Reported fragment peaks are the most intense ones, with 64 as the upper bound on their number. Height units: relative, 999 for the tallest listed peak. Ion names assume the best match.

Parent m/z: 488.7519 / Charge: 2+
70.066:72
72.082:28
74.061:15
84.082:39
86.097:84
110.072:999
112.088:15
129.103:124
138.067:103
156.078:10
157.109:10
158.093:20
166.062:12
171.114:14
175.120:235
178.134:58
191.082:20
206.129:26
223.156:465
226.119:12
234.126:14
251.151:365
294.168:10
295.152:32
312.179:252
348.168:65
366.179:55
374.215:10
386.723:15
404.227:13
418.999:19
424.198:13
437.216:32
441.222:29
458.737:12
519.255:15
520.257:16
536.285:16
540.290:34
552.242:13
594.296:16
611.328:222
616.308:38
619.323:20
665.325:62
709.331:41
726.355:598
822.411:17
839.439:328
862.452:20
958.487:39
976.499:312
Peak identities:
m/z 175.120: y1 +R
m/z 312.179: y2 +H
m/z 441.222: y3 +E
m/z 540.290: y4 +V
m/z 611.328: y5 +A
m/z 726.355: y6 +D
m/z 839.439: y7 +L
m/z 251.151: b2 +HL
m/z 366.179: b3 +D
m/z 437.216: b4 +A
m/z 536.285: b5 +V
m/z 665.325: b6 +E
m/z 157.109: y1-H2O
m/z 158.093: y1-NH3
m/z 294.168: y2-H2O
m/z 295.152: y2-NH3
m/z 424.198: y3-NH3
m/z 594.296: y5-NH3
m/z 709.331: y6-NH3
m/z 822.411: y7-NH3
m/z 348.168: b3-H2O
m/z 223.156: a2
m/z 976.499: precursor
m/z 171.114: internal AV
m/z 72.082: immonium V
m/z 86.097: immonium L/I
m/z 110.072: immonium H
m/z 112.088: immonium R-NH3
Suggested sequence: HLDAVEHR
Probability: 99%
Not ruled out: -
Modifications: none; Theoretical neutral mass: 975.4886 Da; Intensity explained: 86%; Bonds covered: 7 of 7; Protein's organism: Streptomyces rimosus; Neutral mass: 975.489 Da; Order not fixed by the main ion series: none

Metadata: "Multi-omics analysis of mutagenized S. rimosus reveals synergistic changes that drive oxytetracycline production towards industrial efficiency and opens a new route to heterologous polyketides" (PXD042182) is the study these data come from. Sample source (organism): Streptomyces rimosus subsp. rimosus. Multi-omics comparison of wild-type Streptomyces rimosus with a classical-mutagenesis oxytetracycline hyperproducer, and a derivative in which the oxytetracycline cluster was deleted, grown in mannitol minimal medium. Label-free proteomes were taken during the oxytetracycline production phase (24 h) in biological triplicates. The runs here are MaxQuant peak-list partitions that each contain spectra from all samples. Sample conditions: material: cells. The protease used was trypsin. Instrument | Q Exactive HF. Multiply charged fragments may be listed at their singly charged m/z, since the data were charge-deconvoluted.